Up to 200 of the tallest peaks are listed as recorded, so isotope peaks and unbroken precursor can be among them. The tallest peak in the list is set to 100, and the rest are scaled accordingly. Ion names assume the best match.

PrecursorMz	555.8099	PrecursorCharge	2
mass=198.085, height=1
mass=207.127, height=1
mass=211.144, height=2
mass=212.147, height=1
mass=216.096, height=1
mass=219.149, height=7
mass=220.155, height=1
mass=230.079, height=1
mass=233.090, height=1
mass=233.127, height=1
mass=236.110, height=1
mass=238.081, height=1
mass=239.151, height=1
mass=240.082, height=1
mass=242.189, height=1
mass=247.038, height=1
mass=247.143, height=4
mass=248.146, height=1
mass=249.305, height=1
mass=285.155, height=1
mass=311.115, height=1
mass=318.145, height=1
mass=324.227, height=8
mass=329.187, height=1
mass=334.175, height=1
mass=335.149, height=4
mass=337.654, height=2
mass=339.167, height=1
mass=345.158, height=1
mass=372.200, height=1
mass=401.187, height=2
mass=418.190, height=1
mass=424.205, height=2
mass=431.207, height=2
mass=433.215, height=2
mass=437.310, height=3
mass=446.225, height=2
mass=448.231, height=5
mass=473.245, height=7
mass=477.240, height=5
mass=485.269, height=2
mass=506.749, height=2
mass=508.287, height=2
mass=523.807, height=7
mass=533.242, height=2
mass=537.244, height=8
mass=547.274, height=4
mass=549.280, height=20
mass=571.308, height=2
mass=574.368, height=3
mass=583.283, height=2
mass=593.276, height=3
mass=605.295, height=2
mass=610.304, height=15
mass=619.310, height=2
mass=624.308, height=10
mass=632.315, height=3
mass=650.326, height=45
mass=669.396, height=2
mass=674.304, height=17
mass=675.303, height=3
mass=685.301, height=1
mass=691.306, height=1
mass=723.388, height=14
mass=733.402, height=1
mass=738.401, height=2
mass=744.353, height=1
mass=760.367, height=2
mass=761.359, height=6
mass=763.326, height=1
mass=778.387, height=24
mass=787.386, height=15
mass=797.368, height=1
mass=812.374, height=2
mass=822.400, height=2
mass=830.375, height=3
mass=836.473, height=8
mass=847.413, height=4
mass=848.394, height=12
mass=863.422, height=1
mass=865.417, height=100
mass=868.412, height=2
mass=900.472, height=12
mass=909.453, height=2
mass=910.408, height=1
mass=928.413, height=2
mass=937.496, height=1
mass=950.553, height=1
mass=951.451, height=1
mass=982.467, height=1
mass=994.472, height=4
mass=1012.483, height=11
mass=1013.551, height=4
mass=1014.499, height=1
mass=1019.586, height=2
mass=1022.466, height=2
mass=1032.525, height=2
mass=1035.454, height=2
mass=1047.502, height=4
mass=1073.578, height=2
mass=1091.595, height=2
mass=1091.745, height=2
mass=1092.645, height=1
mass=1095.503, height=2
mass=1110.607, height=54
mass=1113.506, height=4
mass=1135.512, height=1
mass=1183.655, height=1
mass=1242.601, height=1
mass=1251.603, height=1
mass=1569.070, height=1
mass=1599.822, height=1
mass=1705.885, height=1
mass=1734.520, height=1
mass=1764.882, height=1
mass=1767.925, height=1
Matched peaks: y5+ = 537.244 | y6+ +H = 674.304 | y6++ = 337.654 | y7+ +L = 787.386 | y8+ +L = 900.472 | y9+ +L = 1013.551 | b2+ +PL = 211.144 | b3+ +L = 324.227 | b4+ +L = 437.310 | b5+ +H = 574.368 | y4-CH4SO+ = 372.200 | y5-CH4SO+ = 473.245 | y6-CH4SO+ = 610.304 | y7-CH4SO+ = 723.388 | y8-CH4SO+ = 836.473 | precursor-CH4SO++ = 523.807 | precursor+ = 1110.607 | b2+ 13C = 212.147 | y6+ 13C = 675.303
Match: PLLLHTGM[Oxidation]GR, probability 0.65

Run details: The sample was taken from Mus musculus. Conditions of this sample: treatment: proximity-dependent biotinylation of Lima1 interactors; extract: anti-biotin antibody enrichment of biotinylated peptides. For digestion, trypsin was used. The measurements were made on timsTOF Pro. Fragments with a clear isotope pattern were recalculated as singly charged ions.